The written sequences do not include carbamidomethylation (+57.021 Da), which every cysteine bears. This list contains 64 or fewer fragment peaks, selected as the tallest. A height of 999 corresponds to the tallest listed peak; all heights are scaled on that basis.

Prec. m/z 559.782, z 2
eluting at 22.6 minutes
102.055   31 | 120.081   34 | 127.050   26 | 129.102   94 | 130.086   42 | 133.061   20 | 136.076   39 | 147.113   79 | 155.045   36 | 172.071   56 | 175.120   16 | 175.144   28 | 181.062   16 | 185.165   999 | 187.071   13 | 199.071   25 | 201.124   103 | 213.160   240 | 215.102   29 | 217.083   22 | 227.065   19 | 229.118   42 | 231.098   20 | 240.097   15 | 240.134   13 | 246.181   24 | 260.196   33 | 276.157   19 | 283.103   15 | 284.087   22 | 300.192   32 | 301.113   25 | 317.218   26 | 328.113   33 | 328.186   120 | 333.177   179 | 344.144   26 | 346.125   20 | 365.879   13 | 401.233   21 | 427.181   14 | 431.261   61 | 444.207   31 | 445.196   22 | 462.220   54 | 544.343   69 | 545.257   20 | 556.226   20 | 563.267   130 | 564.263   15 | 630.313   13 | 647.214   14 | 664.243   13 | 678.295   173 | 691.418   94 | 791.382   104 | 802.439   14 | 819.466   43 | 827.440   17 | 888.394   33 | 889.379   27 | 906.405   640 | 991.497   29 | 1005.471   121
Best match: LVDIDTEGEK
Probability: 99%
Formula: C47H79N11O20
Monoisotopic mass: 1117.5503 Da
Explained intensity: 79%
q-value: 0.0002
Neutral mass: 1117.549 Da
Peak identities: y1 (147.113) | y2 (276.157) | y3 (333.177) | y4 (462.220) | y5 (563.267) | y6 (678.295) | y7 (791.382) | y8 (906.405) | y9 (1005.471) | b2 (213.160) | b3 (328.186) | y1-H2O (129.102) | y1-NH3 (130.086) | y4-H2O (444.207) | y4-NH3 (445.196) | y5-H2O (545.257) | y8-H2O (888.394) | y8-NH3 (889.379) | a2 (185.165) | a3 (300.192) | int EG (187.071) | int DT-H2O (199.071) | int DI-CO (201.124) | int VD (215.102) | int DT (217.083) | int DI (229.118) | int TE (231.098) | int DTE-H2O (328.113) | int DID (344.144) | int DTE (346.125) | immonium E (102.055)

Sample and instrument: Proteins were cut into peptides with trypsin. Instrument used: Q Exactive HF. Fragmentation used: HCD.